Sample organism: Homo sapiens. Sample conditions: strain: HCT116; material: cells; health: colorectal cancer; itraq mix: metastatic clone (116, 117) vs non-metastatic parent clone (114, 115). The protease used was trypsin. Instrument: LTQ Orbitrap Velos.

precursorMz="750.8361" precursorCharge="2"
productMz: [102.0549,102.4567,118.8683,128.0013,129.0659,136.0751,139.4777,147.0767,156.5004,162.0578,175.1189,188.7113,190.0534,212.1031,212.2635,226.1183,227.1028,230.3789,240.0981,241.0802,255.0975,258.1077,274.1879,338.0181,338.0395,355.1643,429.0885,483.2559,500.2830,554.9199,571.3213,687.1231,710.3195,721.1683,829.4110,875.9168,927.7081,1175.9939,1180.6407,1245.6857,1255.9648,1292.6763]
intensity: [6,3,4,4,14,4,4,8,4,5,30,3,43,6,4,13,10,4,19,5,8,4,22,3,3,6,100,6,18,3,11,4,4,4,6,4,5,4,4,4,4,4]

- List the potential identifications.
  [Acetyl]-M[Oxidation]EQPQEEAPEVR [confident, 99%]

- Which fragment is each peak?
  b1+ 190.0534; y1+ 175.1189; y2+ 274.1879; y4+ 500.2830; y5+ 571.3213; b2-CH4SO+ 255.0975; EQP internal 355.1643; imm E 102.0549; y7+ 829.4110; y4-NH3+ 483.2559; a1+ 162.0578